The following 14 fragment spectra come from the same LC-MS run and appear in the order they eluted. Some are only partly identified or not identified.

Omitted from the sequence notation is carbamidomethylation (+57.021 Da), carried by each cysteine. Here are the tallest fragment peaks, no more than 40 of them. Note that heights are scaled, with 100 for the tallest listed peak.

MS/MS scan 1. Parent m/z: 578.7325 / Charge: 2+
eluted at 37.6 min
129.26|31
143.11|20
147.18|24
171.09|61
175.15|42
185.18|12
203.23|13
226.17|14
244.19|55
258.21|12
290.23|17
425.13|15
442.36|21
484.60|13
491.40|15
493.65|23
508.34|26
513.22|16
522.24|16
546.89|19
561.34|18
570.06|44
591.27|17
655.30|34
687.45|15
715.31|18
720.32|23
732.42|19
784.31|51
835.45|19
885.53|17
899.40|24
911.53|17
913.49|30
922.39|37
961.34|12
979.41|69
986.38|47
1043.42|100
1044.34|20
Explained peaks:
a2	143.11
b2	171.09
y1	175.15
b3	258.21
y2	290.23
y7++	493.65
y3	508.34
y8-H2O++	513.22
y8++	522.24
precursor-H2O++	570.06
y4	655.30
y5	784.31
y6	899.40
y7	986.38
y8	1043.42
y8 M+1	1044.34
Putative IDs:
- IGSDEM[Oxidation]W[Dioxidation]DR	high
Calculated mass: 1155.4503 Da
Residues whose order the peaks leave open: none

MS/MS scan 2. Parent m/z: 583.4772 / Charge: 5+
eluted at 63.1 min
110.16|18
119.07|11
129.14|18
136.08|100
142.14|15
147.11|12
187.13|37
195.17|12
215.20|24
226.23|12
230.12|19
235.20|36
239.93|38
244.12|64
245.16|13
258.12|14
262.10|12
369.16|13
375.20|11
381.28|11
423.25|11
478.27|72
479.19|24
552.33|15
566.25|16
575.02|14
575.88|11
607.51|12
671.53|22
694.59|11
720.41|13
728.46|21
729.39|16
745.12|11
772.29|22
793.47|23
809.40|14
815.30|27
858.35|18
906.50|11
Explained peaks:
imm(H)	110.16
y1-H2O	129.14
imm(Y)	136.08
y1	147.11
a2	187.13
b2	215.20
y2-H2O	226.23
y4++	239.93
y2	244.12
y3	381.28
y4	478.27
y4 M+1	479.19
y6	728.46
y20+++	772.29
y7	815.30
Putative IDs:
- LTQEQMDNFRQEVHGN[Deamidated]GLSSYPHPK	low
- LTQEQMDN[Deamidated]FRQEVHGNGLSSYPHPK	very low
- LTQEQ[Deamidated]MDNFRQEVHGNGLSSYPHPK	very low
- LTQEQMDNFRQ[Deamidated]EVHGNGLSSYPHPK	very low
Positional isomers that this scan does not fully resolve.

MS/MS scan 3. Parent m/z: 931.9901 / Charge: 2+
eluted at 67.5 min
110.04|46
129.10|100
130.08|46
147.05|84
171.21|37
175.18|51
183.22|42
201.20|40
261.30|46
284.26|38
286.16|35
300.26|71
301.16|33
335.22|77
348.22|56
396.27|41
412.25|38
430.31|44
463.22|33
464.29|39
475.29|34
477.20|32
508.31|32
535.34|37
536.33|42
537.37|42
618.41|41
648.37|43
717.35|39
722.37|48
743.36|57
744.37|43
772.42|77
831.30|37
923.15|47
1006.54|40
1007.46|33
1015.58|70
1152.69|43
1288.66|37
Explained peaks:
imm(H)	110.04
y1-H2O	129.10
y1	147.05
a2	201.20
y2	261.30
b3	286.16
y3	348.22
a5	508.31
b5	536.33
b6	722.37
y7	743.36
b8	1006.54
Putative IDs:
- VEGLHWHFIGPLQSNK at M+1	very high
Calculated mass: 1860.9635 Da
Residues whose order the peaks leave open: V1-G3, L4-H5, H7-F8, G10-Q13

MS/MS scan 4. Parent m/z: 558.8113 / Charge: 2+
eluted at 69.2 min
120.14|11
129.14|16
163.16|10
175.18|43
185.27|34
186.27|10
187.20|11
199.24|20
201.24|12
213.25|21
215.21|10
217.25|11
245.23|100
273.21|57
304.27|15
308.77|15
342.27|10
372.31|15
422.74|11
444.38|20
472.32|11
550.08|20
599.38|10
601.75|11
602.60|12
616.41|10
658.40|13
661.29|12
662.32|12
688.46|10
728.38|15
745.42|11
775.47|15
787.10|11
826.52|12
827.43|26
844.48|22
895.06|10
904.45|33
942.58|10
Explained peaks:
imm(F)	120.14
y1	175.18
a2	245.23
b2	273.21
y5++	308.77
b3	372.31
y7++	422.74
y3	444.38
precursor-H2O++	550.08
y5-NH3	599.38
y5	616.41
y6-NH3	728.38
y6	745.42
y7-H2O	826.52
y7	844.48
b8	942.58
Putative IDs:
- [Delta:H(2)C(2)]-FVVEGDLRR	high
Calculated mass: 1115.6087 Da
Residues whose order the peaks leave open: F1-V2, G5-D6, L7-R8

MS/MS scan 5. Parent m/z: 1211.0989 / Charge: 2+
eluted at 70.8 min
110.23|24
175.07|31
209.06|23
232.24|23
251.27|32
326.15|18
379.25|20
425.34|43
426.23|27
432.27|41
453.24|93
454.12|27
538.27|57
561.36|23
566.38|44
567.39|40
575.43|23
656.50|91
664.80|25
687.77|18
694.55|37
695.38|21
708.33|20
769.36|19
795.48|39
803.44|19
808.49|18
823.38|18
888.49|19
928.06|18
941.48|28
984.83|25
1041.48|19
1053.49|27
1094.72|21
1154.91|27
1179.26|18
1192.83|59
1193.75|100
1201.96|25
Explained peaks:
imm(H)	110.23
y1	175.07
y2	232.24
a4	425.34
y4	432.27
b4	453.24
b4 M+1	454.12
y5	561.36
b5	566.38
b6	694.55
b6 M+1	695.38
b7	795.48
y7	803.44
y17++	928.06
y18++	984.83
y9	1041.48
b10	1094.72
precursor-H2O++	1201.96
Putative IDs:
- IMAHIQTIADGDLTHEIEAEGR at M+1	very high
Calculated mass: 2419.1802 Da
Residues whose order the peaks leave open: I1-H4, I8-D10, G11-L13, T14-H15, E16-I17, A19-E20

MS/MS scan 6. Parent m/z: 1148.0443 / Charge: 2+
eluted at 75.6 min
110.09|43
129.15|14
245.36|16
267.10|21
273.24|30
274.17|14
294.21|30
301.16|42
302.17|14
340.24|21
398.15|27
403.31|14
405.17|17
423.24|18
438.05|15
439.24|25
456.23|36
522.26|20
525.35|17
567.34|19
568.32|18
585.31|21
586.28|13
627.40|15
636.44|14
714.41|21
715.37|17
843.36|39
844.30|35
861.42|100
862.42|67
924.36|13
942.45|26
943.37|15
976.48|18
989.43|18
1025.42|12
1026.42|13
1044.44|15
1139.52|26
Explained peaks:
imm(H)	110.09
y1-H2O	129.15
y2	294.21
b2-H2O	301.16
y3-H2O	405.17
y3	423.24
b3-NH3	439.24
b3	456.23
y4	522.26
b4-H2O	567.34
b4	585.31
y5	636.44
b5	714.41
b6	843.36
y7	861.42
y7 M+1	862.42
b7-H2O	924.36
b7	942.45
b7 M+1	943.37
y8	976.48
y16++	989.43
b8-H2O	1025.42
b8-NH3	1026.42
y9	1139.52
Putative IDs:
- [Acetyl]-LYHEEEVTLYDPQNVEFK	moderate

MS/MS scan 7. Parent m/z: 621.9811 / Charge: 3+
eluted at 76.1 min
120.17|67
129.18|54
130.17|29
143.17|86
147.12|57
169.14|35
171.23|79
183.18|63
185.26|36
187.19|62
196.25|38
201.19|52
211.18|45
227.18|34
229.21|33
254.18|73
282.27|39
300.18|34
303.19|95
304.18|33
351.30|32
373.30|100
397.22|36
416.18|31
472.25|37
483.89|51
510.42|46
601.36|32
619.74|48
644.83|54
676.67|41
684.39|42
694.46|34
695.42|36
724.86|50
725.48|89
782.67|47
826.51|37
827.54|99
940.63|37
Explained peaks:
imm(F)	120.17
y1-H2O	129.18
y1	147.12
b2	187.19
b3	300.18
y3	373.30
y4	472.25
y13+++	483.89
y11++	619.74
y12++	676.67
y6	684.39
y13++	724.86
y14++	782.67
Putative IDs:
- EGIDPLGVFNHPDVPEK at M+1	very high
Calculated mass: 1861.9210 Da
Organism: Salmonella phage
Residues whose order the peaks leave open: E1-G2, G7-H11, P12-D13, P15-E16

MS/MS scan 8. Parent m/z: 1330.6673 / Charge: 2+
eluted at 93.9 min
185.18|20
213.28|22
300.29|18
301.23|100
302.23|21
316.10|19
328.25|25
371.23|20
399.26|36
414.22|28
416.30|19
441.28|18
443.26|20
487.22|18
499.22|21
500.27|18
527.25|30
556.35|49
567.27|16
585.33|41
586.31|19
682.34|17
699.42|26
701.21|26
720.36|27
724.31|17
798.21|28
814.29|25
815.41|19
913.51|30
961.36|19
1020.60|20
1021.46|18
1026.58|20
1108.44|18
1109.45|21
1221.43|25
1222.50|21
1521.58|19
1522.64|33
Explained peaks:
a2	185.18
b2	213.28
a3	300.29
y3	301.23
b3	328.25
a4	371.23
b4	399.26
y4	414.22
b5	527.25
a6	556.35
b6-NH3	567.27
b7-NH3	682.34
b7	699.42
y6	724.31
b8	814.29
b9	913.51
y9	1020.60
b10	1026.58
Putative IDs:
- IVDAQGN[Deamidated]DVLIPGTDMPAQYFLPGK	high
- IVDAQ[Deamidated]GNDVLIPGTDMPAQYFLPGK	very low
Positional isomers that this scan does not fully resolve.
Calculated mass: 2659.3204 Da
Residues whose order the peaks leave open: I1-V2, G6-N7, I11-M16, P17-Q19, Y20-F21, P23-K25

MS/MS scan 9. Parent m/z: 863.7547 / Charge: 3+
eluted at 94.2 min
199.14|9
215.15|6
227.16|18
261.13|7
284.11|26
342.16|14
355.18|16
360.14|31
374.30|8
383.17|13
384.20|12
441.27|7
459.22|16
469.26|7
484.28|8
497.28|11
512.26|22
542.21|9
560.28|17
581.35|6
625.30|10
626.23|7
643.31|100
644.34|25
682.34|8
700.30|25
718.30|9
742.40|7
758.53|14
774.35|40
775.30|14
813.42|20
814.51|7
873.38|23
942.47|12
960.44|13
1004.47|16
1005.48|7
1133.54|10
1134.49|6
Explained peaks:
b7++	360.14
y3	374.30
y6-H2O	625.30
y6	643.31
y6 M+1	644.34
y14++	758.53
y7	774.35
y7 M+1	775.30
y8	873.38
y9	1004.47
y9 M+1	1005.48
y10	1133.54
y10 M+1	1134.49
Putative IDs:
- [Carbamyl]-TTDVTGTIELPEGVEMVMPGDNIK	very low

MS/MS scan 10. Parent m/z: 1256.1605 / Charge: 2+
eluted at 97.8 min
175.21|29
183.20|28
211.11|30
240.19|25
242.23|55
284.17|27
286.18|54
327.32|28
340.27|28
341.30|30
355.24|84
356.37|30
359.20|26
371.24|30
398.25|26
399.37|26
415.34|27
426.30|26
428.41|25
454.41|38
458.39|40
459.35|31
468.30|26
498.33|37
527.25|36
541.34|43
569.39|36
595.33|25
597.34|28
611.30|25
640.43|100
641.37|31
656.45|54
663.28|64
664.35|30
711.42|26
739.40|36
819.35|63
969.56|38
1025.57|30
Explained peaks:
y1	175.21
b3	242.23
a4	327.32
y3-H2O	341.30
b4	355.24
y3	359.20
a5	426.30
b5	454.41
b7	640.43
b7 M+1	641.37
y6	663.28
y6 M+1	664.35
a8	711.42
b8	739.40
y8	819.35
Putative IDs:
- VAALVGEVLPDGMVNIIGVGSCPSR at M+1	high
Calculated mass: 2509.3033 Da
Residues whose order the peaks leave open: V1-A3, G6-E7, L9-I17, G18-V19, G20-C22, P23-S24

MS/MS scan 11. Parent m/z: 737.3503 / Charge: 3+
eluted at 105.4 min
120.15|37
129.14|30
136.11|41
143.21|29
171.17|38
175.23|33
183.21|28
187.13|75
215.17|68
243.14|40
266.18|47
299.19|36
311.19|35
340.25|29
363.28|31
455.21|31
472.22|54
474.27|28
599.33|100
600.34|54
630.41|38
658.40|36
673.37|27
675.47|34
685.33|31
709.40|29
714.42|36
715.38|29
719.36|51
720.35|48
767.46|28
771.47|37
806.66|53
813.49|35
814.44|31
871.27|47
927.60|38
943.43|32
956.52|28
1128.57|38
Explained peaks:
imm(F)	120.15
imm(Y)	136.11
a2	143.21
b2	171.17
y1	175.23
b4-NH3	340.25
y4	472.22
b6	599.33
y6	630.41
y11++	675.47
y7	767.46
y13++	806.66
y14++	871.27
y15++	927.60
Putative IDs:
- IGQ[Deamidated]GIEFDYCCVHASLALR	very low

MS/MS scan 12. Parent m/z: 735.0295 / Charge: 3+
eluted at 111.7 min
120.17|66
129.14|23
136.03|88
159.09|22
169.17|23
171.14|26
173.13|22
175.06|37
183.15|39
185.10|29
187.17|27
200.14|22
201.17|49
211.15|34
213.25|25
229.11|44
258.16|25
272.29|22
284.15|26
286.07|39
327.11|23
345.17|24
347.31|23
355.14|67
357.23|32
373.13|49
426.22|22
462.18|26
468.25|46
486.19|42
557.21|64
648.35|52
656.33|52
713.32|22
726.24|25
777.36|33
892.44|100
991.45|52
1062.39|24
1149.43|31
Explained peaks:
y1	175.06
b4++	187.17
a2	201.17
b2	229.11
y2-H2O or a3	258.16
b3	286.07
a4	345.17
y3	347.31
b4-H2O	355.14
b4	373.13
y4	462.18
b5	486.19
b6	557.21
y6	648.35
b7 or b14++	656.33
b8	713.32
y7	777.36
y8	892.44
y9	991.45
y10	1062.39
y11	1149.43
Putative IDs:
- [Acetyl]-DAGSIAVGEVISAVDESVDATR	high
Calculated mass: 2202.0652 Da
Residues whose order the peaks leave open: D1-A2, V7-G8, E9-I11, S17-V18, A20-T21

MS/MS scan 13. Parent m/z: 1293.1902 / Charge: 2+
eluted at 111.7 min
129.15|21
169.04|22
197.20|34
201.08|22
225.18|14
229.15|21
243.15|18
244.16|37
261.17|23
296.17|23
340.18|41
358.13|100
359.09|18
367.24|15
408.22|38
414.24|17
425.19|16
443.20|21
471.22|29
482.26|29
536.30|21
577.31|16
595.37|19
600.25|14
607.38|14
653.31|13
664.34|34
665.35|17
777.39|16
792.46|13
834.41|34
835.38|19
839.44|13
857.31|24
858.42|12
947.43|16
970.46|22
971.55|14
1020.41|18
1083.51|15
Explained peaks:
y1-H2O	129.15
b2-H2O	225.18
b2	243.15
y2	244.16
b3-H2O or y3-NH3	340.18
b3	358.13
b3 M+1	359.09
y4	414.24
a4	443.20
b4	471.22
y5	577.31
y7	792.46
y9	1020.41
Putative IDs:
- ELDIPVVADLGSGSLVDLSQYGLPK	high
- DIELEKELLLEAQNLGLGAQFGGK	very low
The fragments do not clearly separate these candidates.
Calculated mass: 2584.3636 Da
Residues whose order the peaks leave open: E1-L2, P5-V16, D17-L18, S19-Q20, G22-L23, P24-K25

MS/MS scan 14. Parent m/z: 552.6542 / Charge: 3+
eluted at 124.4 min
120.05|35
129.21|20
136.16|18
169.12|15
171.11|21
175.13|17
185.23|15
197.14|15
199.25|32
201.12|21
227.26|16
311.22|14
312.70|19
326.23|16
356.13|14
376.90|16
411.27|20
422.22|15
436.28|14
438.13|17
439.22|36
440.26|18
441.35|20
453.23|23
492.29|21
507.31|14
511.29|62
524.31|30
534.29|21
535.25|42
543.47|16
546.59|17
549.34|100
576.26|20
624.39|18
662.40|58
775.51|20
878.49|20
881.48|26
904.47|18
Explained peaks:
imm(F)	120.05
y1	175.13
b7++	376.90
b4-H2O	422.22
b8++	441.35
y8++	453.23
y4	492.29
b5	511.29
y5	549.34
b6	624.39
y6	662.40
y7	775.51
b8	881.48
y8	904.47
Putative IDs:
- [Delta:H(2)C(2)]-VNSLALQELLGFVAR	moderate

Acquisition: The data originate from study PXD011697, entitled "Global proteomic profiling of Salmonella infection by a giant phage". Biological source: Salmonella phage SPN3US. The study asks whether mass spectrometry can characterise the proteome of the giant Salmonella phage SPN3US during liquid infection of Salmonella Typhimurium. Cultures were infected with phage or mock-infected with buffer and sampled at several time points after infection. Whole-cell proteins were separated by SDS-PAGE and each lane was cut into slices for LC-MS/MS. Experimental condition: material: cells; medium: M9CA medium with glucose. The digestion used trypsin. Instrument | Orbitrap Fusion Lumos. Fragments were measured at unit resolution, so match them within 0.5 m/z.